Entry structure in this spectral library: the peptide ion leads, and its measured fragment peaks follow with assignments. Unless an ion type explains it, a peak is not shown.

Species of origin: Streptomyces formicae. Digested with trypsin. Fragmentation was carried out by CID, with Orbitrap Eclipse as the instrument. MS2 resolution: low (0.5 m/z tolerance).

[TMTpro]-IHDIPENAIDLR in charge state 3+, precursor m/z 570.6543
278.23	9	b2²⁺
288.19	43	y2
335.65	88	b3²⁺
392.18	87	b4²⁺
403.16	3	y3
418.28	6	b1
464.23	94	y8²⁺
505.32	7	b6²⁺
516.30	4	y4
520.81	4	y9²⁺
587.44	5	y5
597.77	9	b8²⁺
670.40	13	b3
701.43	6	y6
711.88	71	b10²⁺
783.47	59	b4
784.46	16	b4+i
927.49	100	y8
928.48	27	y8+i
Reliability: 0.99

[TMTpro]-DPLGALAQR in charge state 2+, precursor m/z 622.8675
420.19	65	b1
517.24	6	b2
613.82	8	precursor-H2O²⁺
758.39	5	b5
825.51	100	y8
826.50	9	y8+i
871.52	4	b6
942.49	3	b7
1070.59	5	b8
Reliability: 0.99